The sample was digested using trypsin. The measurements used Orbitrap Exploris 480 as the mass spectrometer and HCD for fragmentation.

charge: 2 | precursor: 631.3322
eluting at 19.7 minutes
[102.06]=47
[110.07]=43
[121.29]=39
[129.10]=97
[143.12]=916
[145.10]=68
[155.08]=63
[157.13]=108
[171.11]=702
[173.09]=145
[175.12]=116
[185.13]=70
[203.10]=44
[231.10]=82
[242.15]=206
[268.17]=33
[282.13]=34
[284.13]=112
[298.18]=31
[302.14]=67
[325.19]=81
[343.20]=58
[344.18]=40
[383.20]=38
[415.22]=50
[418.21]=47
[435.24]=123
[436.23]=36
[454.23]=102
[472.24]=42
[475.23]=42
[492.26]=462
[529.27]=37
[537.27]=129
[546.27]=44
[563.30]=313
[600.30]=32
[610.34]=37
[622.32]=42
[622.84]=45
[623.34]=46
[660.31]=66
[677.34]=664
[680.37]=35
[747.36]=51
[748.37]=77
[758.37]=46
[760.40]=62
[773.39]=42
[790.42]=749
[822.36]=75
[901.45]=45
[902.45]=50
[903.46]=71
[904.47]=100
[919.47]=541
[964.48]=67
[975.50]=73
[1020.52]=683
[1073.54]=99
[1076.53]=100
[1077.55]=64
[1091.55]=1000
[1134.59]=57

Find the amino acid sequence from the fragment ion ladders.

Neutral precursor mass: 1260.650 Da, from m/z 631.3322 at charge 2+.

y series, C-terminal end first, starting from the mass of water plus a proton (19.018):
y1 175.12: +156.10 = R
y3 435.24: +260.12 = a gap (could be L/I + M(+15.99), or P + Y, in either order)
y4 492.26: +57.02 = G
y5 563.30: +71.04 = A
y6 677.34: +114.04 = N
y7 790.42: +113.08 = L/I
y8 919.47: +129.05 = E
y9 1020.52: +101.05 = T
y10 1091.55: +71.03 = A
Between the last y ion and the whole peptide (MH+): 170.11 = a gap (could be A + V, or G + L/I, in either order)

For the b series, read from the N-terminus and start from a proton (1.007):
b2 171.11: +170.10 = a gap (could be A + V, or G + L/I, in either order)
b3 242.15: +71.04 = A
b4 343.20: +101.05 = T
b5 472.24: +129.04 = E

Sequence with mass gaps: <170.10>ATELNAG<260.12>R. I and L are not distinguished.

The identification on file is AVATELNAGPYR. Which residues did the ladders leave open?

170.10 Da is AV, whose residues add up to 170.106.
260.12 Da is PY, whose residues add up to 260.116.
Whole peptide: calculated 1260.646 Da, measured 1260.650.

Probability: 99%
Ions assigned: {"102.06": "immonium E", "143.12": "a(2)", "145.10": "internal AT-CO", "155.08": "internal GP", "171.11": "b(2)", "173.09": "internal AT", "175.12": "y(1)", "203.10": "internal TE-CO", "231.10": "internal TE", "242.15": "b(3)", "284.13": "internal ATE-H2O", "302.14": "internal ATE", "325.19": "b(4)-H2O", "343.20": "b(4)", "344.18": "internal TEL", "415.22": "internal ATEL", "418.21": "y(3)-NH3", "435.24": "y(3)", "454.23": "b(5)-H2O", "472.24": "b(5)", "475.23": "y(4)-NH3", "492.26": "y(4)", "537.27": "y(10)-H2O²⁺", "546.27": "y(10)²⁺", "563.30": "y(5)", "660.31": "y(6)-NH3", "677.34": "y(6)", "773.39": "y(7)-NH3", "790.42": "y(7)", "901.45": "y(8)-H2O", "902.45": "y(8)-H2O isotope", "919.47": "y(8)", "1020.52": "y(9)", "1073.54": "y(10)-H2O", "1091.55": "y(10)"}